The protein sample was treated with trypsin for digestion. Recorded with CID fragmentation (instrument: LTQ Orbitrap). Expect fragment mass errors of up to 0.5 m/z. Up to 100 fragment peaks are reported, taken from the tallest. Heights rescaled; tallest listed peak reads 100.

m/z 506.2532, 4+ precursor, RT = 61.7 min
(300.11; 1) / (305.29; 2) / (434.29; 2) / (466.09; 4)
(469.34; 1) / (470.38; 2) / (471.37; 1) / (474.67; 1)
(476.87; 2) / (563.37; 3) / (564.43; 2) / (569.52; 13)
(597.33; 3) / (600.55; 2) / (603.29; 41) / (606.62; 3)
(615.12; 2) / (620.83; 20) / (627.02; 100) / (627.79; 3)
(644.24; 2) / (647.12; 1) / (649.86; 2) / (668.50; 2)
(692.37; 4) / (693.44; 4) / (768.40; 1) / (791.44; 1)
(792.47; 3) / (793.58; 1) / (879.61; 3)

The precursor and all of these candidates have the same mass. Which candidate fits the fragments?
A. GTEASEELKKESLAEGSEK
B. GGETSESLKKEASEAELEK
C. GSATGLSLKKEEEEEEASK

It is C, GSATGLSLKKEEEEEEASK. Matched b and y ion counts: 1 for A, 0 for B and 10 for C.

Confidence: 0.99
Assignments: 627.02 -> y17 3+ | 603.29 -> y16 3+ | 620.83 -> y17-H2O 3+ | 569.52 -> y15 3+ | 692.37 -> y6 | 563.37 -> y5 | 434.29 -> y4